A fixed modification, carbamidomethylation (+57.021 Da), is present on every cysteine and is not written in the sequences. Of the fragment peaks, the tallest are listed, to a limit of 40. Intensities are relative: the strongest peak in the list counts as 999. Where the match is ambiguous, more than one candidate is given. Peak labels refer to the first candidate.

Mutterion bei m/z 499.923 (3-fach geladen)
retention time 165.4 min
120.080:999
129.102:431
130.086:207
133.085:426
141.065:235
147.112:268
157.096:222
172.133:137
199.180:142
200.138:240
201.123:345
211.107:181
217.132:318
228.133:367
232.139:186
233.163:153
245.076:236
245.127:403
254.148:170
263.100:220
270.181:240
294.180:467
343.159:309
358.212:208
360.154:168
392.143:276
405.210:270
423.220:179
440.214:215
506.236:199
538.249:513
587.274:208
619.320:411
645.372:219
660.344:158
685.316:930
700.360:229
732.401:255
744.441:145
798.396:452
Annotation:
147.112 → y_1
294.180 → y_2
423.220 → y_3
538.249 → y_4
685.316 → y_5
798.396 → y_6
228.133 → b_2
343.159 → b_3
440.214 → b_4
587.274 → b_5
700.360 → b_6
129.102 → y_1-18
130.086 → y_1-17
405.210 → y_3-18
211.107 → b_2-17
200.138 → a_2
217.132 → int PF-28
245.076 → int DE
245.127 → int PF
263.100 → int FD
358.212 → int PFL
360.154 → int DPF
392.143 → int FDE
120.080 → Imm-F
Peptide: NLDPFLLFDEFK, probability 99%
Modifications: none
Monoisotopic mass: 1496.7551 Da
Matched intensity: 69%
Bond coverage: 10 of 11
Neutral mass: 1496.747 Da

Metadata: Species sampled: Homo sapiens. The sample: run type: fraction series; strain: HEK293; material: cells; dose: 1 mg peptide; fraction: 01. Digestion was done with trypsin. Which fragmentation method? HCD.